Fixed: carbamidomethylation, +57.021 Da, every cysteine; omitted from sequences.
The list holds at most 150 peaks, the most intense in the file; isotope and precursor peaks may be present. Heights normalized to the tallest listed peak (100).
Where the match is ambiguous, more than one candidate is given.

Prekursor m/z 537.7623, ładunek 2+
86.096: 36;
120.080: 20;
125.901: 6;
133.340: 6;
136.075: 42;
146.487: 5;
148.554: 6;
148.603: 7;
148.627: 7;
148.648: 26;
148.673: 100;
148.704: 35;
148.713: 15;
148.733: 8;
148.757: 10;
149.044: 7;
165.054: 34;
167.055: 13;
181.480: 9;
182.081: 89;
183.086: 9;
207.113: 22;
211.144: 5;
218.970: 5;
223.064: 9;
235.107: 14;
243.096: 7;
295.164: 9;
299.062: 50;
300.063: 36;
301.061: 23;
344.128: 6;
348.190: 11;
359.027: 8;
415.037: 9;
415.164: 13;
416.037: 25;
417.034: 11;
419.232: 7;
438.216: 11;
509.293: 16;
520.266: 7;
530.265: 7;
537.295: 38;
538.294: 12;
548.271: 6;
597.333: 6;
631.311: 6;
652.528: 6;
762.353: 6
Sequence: SFIAEMTIY (secure, 99%)
PTMs: none
Chemical formula: C50H75N9O15S
Calculated mass: 1073.5103 Da
Explained intensity: 32%
Protein match: ATP-dependent RNA helicase A (DHX9, Q08211)
Protein positions: 210-218
Taxon: Homo sapiens
Measured neutral mass: 1073.510 Da
Cleavage: one end was not made by the enzyme
Residues whose order the peaks leave open: S1-F2, M6-T7
Ion assignments:
86.096,immonium L/I
120.080,immonium F
136.075,immonium Y
182.081,y1
183.086,y1 M+1
207.113,a2
235.107,b2
295.164,y2
348.190,b3
419.232,b4
530.265,b5-H2O
548.271,b5
762.353,b7-H2O

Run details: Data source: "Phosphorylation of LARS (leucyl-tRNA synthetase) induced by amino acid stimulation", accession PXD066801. The sample originates from Homo sapiens. Sample details: strain: HEK293T; material: cells; genotype: overexpression of FLAG-tagged LARS; extract: anti-FLAG affinity purification, in-gel digest of LARS band. Digestion of the proteins employed trypsin. The instrument used was Orbitrap Eclipse.